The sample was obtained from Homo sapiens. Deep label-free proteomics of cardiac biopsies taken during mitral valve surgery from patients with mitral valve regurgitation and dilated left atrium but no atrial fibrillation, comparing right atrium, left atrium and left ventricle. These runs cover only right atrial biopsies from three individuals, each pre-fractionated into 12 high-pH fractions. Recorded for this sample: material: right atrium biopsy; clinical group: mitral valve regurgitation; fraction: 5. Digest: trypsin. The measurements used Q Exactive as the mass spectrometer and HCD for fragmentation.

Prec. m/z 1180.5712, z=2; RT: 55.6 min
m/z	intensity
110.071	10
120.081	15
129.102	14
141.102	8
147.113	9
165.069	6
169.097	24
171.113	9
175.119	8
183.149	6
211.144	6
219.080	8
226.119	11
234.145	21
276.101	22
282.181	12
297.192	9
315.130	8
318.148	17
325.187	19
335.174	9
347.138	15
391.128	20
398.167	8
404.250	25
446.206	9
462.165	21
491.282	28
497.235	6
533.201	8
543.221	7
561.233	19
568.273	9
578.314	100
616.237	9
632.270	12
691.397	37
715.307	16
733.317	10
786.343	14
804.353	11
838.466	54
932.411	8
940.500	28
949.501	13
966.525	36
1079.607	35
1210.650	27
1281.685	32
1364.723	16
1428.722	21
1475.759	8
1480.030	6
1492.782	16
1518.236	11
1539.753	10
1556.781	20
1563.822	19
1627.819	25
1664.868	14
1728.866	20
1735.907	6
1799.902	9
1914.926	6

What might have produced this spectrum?
VAM[+15.9949]QDATAQM[+15.9949]AMLQFISSGLSK
Posterior probability: 99%

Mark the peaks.
120.08 imm(F)
129.10 y1-H2O
147.11 y1
171.11 b2
219.08 int AM[+15.9949]
234.15 y2
276.10 int M[+15.9949]Q
315.13 int QDA
318.15 b3
347.14 int AM[+15.9949]Q
391.13 int M[+15.9949]QD
404.25 y4
446.21 b4
462.17 int AM[+15.9949]QD
491.28 y5
497.24 b5-CH4SO
543.22 b5-H2O
561.23 b5
568.27 b6-CH4SO
578.31 y6
632.27 b6
691.40 y7
715.31 b7-H2O
733.32 b7
786.34 b8-H2O
804.35 b8
838.47 y8
932.41 b9
949.50 y9-NH3
966.53 y9
1079.61 y10
1210.65 y11
1281.69 y12
1364.72 y13-CH4SO
1428.72 y13
1492.78 y14-CH4SO
1539.75 y14-NH3
1556.78 y14
1563.82 y15-CH4SO
1627.82 y15
1664.87 y16-CH4SO
1728.87 y16
1735.91 y17-CH4SO
1799.90 y17
1914.93 y18

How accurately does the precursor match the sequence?
Expected m/z 1180.5684; deviation +2.4 ppm.